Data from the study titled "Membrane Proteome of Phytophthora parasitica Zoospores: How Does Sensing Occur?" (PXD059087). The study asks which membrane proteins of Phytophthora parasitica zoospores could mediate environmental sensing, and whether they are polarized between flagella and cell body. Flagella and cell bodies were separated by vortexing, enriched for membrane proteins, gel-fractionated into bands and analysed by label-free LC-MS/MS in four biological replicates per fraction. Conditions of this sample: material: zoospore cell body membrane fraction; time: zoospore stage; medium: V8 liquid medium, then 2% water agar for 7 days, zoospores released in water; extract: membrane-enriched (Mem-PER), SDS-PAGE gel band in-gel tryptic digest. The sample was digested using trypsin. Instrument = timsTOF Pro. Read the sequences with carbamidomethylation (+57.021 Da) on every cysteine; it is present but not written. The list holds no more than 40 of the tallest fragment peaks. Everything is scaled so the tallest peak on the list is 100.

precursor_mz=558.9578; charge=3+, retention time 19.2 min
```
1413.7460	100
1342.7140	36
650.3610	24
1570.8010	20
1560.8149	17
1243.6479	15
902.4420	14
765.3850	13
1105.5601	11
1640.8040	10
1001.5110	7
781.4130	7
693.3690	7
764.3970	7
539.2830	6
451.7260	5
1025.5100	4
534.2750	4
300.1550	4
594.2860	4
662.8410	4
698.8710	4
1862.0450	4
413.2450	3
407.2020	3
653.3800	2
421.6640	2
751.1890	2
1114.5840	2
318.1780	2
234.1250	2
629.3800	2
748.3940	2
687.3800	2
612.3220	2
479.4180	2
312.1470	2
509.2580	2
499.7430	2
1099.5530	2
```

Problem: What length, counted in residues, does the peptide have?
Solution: It has 15 residues.

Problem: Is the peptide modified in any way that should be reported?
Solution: Modifications to report: none.

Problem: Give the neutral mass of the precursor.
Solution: 1673.852 Da, calculated as (m/z − 1.00728) × 3.

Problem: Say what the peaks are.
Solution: 234.13 is a2+ | 300.16 is internal AVE | 318.18 is internal FAV | 407.20 is internal PHTA | 451.73 is y8++ | 650.36 is y6+ | 662.84 is y12-H2O++ | 698.87 is y13-NH3++ | 765.39 is y7+ | 902.44 is y8+ | 1001.51 is y9+ | 1025.51 is b9+ | 1114.58 is y10+ | 1243.65 is y11+ | 1342.71 is y12+ | 1413.75 is y13+ | 1560.81 is y14+

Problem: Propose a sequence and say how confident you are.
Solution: NFAVELVHDPHTAPK (confidence 99%)

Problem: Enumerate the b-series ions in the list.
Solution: b9.

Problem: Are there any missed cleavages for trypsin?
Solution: None were missed.